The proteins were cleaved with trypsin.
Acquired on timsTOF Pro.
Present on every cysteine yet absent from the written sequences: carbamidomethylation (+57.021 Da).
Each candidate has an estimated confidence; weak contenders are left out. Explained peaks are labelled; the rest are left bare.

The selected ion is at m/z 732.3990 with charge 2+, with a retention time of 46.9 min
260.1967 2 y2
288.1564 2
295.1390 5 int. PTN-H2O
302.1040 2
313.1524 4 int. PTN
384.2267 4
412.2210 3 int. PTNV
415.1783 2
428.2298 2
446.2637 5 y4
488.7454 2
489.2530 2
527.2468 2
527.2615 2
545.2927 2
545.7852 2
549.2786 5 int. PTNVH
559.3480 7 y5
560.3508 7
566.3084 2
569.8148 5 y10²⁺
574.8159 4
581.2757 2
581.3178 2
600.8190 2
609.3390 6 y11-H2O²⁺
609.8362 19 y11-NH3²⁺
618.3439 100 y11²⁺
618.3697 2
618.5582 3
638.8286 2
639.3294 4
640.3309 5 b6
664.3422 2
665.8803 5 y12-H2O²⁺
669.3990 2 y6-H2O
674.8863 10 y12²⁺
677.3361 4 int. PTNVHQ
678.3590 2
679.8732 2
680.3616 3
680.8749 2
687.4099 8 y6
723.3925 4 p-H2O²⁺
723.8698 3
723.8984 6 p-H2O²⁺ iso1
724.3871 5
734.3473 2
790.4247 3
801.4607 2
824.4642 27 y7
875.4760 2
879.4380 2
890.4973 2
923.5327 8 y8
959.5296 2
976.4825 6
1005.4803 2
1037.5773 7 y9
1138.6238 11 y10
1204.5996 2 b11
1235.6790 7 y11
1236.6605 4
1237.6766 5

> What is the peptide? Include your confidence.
{"DLPTNVHQLGELK": 0.99}